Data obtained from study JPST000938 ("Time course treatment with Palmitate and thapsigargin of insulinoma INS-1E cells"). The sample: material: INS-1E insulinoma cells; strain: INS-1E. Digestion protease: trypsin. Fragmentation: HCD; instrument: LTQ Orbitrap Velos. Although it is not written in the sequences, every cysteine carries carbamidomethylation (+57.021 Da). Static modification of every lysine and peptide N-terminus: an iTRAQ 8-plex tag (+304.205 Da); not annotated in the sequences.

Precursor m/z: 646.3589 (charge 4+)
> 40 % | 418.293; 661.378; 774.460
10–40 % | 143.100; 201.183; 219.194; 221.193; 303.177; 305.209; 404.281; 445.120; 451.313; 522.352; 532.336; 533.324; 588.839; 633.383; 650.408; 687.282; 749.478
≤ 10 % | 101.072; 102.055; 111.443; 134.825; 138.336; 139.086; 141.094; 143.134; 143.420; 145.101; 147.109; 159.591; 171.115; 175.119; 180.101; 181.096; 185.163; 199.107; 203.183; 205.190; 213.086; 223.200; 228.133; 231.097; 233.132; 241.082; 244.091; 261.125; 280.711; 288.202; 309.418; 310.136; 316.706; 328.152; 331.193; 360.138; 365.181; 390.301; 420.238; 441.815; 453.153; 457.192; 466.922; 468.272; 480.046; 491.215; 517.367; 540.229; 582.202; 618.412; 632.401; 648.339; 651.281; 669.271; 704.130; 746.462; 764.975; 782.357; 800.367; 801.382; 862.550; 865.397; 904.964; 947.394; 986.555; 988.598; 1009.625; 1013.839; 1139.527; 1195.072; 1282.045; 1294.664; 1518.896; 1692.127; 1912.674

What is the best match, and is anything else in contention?
INELPTEETEIM[Oxidation]IVQAK
Match probability: 99%

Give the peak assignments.
661.378  b3
774.460  b4
418.293  b1
451.313  y1
633.383  a3
522.352  y2
532.336  b2
650.408  y3
305.209  tag ion
749.478  y4
687.282  int. PTEETE
457.192  int. PTEE
746.462  a4
244.091  int. NE
102.055  imm E
632.401  y3-H2O
328.152  int. PTE
199.107  int. PT
181.096  int. PT-H2O
261.125  int. IM[Oxidation]
231.097  int. TE
862.550  y5
360.138  int. TEE
233.132  int. IM[Oxidation]-CO
213.086  int. TE-H2O
310.136  int. PTE-H2O
491.215  int. TEIM[Oxidation]
390.301  a1
228.133  int. VQ
171.115  int. PT-CO
101.072  imm Q